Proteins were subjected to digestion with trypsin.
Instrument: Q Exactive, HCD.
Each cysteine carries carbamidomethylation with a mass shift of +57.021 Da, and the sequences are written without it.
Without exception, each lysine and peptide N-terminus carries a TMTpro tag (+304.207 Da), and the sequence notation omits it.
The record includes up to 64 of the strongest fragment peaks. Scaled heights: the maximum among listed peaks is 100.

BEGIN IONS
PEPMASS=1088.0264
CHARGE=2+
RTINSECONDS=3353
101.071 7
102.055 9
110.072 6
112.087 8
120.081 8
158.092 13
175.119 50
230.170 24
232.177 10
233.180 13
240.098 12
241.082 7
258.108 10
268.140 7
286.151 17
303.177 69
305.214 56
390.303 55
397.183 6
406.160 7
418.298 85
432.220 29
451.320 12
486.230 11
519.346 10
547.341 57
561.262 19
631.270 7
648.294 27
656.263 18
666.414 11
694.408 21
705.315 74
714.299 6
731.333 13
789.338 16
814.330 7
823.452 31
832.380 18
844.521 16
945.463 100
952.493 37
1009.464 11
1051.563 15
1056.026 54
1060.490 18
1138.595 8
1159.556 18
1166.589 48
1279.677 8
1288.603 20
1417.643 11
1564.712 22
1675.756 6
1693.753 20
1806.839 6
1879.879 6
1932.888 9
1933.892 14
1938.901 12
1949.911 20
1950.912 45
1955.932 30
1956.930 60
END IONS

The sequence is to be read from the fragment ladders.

A neutral mass of 2174.038 Da follows from the precursor at m/z 1088.0264 with charge 2+.

From a start of water plus a proton (19.018), the y ions read from the C-terminal end:
y1 175.119: +156.101 = R
y2 303.177: +128.058 = Q
y3 432.220: +129.043 = E
y4 561.262: +129.042 = E
y5 648.294: +87.032 = S
y ion 1009.464: +361.170 = a gap of unknown composition
From the end of the y ladder to the whole peptide (MH+): 1165.58 = a gap of unknown composition

b fragments, read from the N-terminus, starting with one proton (1.007):
b1 418.298: +417.291 = L/I with the terminal +304.21
b2 547.341: +129.043 = E
b3 694.408: +147.067 = F
b4 823.452: +129.044 = E
b5 952.493: +129.041 = E
b6 1051.563: +99.070 = V
b7 1166.589: +115.026 = D
b8 1279.677: +113.088 = L/I

Between the cleavages of b 1279.677 and y 648.294, by the precursor mass: 248.08 = possibly M(+15.99) + T (order not shown)

Putting the steps together: LEFEEVDL[248.08]SEEQR. This is not a full sequence. Any L could be I.

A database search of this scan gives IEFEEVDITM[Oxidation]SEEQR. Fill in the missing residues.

248.08 = TM[Oxidation] (calculated 248.083)
Calculated mass 2174.037 Da; observed 2174.038 Da.

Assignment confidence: firm
Annotation: 175.119 -> y1; 303.177 -> y2; 432.220 -> y3; 561.262 -> y4; 648.294 -> y5; 1009.464 -> y8; 418.298 -> b1; 547.341 -> b2; 694.408 -> b3; 823.452 -> b4; 952.493 -> b5; 1051.563 -> b6; 1166.589 -> b7; 1279.677 -> b8; 158.092 -> y1-NH3; 286.151 -> y2-NH3; 631.270 -> y5-NH3; 731.333 -> y6-CH4SO; 832.380 -> y7-CH4SO; 945.463 -> y8-CH4SO; 1060.490 -> y9-CH4SO; 1159.556 -> y10-CH4SO; 1288.603 -> y11-CH4SO; 1417.643 -> y12-CH4SO; 1564.712 -> y13-CH4SO; 1693.753 -> y14-CH4SO; 390.303 -> a1; 519.346 -> a2; 666.414 -> a3; 1138.595 -> a7; 1056.026 -> precursor-CH4SO^2; 240.098 -> internal-EQ-H2O; 258.108 -> internal-EQ; 406.160 -> internal-EFE; 101.071 -> imm Q; 102.055 -> imm E; 112.087 -> imm R-NH3; 120.081 -> imm F; 305.214 -> intact tag